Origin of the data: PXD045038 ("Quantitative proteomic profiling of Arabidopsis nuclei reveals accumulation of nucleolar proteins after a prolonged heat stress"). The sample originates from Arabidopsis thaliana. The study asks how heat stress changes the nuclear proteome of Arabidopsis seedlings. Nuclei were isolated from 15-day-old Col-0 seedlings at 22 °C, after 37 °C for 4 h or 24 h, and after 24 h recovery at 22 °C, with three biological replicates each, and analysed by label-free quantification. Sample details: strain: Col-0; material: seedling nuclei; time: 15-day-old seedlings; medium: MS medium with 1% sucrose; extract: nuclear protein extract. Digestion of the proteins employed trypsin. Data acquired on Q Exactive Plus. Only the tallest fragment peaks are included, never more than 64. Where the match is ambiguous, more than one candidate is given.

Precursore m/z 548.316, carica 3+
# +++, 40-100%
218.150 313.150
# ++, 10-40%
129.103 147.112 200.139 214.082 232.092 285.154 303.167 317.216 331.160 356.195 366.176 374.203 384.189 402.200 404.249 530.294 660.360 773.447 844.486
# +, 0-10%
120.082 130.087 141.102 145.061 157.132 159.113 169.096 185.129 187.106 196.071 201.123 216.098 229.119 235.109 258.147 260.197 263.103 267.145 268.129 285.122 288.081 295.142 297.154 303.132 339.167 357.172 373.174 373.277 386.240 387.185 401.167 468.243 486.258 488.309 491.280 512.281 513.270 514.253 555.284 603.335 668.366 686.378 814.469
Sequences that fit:
1. VGTLDSLLALGDDLLK | high
Modifications: none
Formula: C73H127N17O25
Explained intensity: 20%
Bond coverage: 11 of 15
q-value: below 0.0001
Taxon: Arabidopsis thaliana
Measured neutral mass: 1641.926 Da
Peak annotations:
* 129.10 = a2
* 130.09 = y1-17
* 147.11 = y1
* 258.15 = b3
* 260.20 = y2
* 373.28 = y3
* 468.24 = b5-18
* 486.26 = b5
* 488.31 = y4
* 555.28 = b6-18
* 603.34 = y5
* 660.36 = y6
* 668.37 = b7-18
* 686.38 = b7
* 773.45 = y7
* 844.49 = y8